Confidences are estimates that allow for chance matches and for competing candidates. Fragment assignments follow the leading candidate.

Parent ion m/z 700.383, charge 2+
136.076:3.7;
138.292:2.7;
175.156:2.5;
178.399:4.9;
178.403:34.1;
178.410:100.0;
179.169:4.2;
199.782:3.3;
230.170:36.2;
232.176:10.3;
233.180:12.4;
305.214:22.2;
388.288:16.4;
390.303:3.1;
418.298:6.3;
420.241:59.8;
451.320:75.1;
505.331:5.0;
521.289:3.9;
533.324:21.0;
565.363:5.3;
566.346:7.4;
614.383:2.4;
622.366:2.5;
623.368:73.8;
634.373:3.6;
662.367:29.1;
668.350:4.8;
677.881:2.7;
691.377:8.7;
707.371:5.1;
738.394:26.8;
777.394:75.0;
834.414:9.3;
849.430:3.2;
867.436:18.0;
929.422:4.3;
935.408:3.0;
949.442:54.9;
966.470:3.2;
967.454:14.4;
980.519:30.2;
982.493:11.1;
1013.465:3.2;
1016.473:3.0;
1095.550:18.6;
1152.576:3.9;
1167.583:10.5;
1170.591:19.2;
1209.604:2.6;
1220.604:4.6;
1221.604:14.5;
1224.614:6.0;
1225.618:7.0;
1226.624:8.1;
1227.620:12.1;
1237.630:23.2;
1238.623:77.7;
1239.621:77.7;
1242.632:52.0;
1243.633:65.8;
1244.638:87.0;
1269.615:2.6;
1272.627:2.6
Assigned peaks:
451.320	y1
566.346	y2
623.368	y3
738.394	y4
867.436	y5
980.519	y6
420.241	b1
533.324	b2
662.367	b3
777.394	b4
834.414	b5
949.442	b6
849.430	y5-H2O
505.331	a2
634.373	a3
691.377	prec-H2O 2+
305.214	tag ion
Peptide candidates:
* (tmtpro)-DIEDGDK(tmtpro) [0.99]
Modified residues: a TMTpro tag on the N-terminus and a TMTpro tag on K7
Molecular formula: C47[13C]14H100N10[15N]4O22
Matched intensity: 39%
Bond coverage: 6 of 6
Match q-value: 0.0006
Neutral mass: 1398.751 Da
Order taken from the database: none

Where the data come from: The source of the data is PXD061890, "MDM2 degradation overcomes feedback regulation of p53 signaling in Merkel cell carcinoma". The sample under study is from Homo sapiens. The enzyme used for digestion was trypsin. Acquired on Orbitrap Fusion Lumos with HCD.